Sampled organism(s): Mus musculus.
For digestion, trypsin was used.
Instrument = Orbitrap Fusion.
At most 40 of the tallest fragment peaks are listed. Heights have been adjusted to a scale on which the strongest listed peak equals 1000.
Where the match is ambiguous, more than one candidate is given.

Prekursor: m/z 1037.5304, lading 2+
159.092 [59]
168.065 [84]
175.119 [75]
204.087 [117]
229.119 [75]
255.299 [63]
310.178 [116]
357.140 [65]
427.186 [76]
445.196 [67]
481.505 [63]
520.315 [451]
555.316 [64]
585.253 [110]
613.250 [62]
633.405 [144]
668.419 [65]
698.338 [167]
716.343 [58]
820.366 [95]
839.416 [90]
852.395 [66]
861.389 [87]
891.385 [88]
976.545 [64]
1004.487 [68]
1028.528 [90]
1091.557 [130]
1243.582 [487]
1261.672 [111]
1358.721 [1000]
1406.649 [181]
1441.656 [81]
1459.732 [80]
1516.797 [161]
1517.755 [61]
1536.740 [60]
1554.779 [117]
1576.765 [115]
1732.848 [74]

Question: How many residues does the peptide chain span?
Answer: The peptide has 19 residues.

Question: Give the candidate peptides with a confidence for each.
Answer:
  IN[+0.9840]LSEGTPGIDDDILPIYK (98%)

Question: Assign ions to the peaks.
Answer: b2 229.119 | y2 310.178 | N[+0.9840]LSE internal 445.196 | y4 520.315 | PGIDDD internal 613.250 | y5 633.405 | b7-H2O 698.338 | b7 716.343 | b9-H2O 852.395 | y8 976.545 | p-H2O++ 1028.528 | y9 1091.557 | y11 1261.672 | y12 1358.721 | b14 1441.656 | y13 1459.732 | y14 1516.797 | b15-H2O 1536.740 | b15 1554.779 | y16 1732.848

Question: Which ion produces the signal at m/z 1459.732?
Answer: The ion observed at m/z 1459.732 is y13. It represents the last 13 residues (TPGIDDDILPIYK), charge 1+.

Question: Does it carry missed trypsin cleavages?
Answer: No.

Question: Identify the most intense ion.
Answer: m/z 1358.721: y12, the last 12 residues (PGIDDDILPIYK), charge 1+.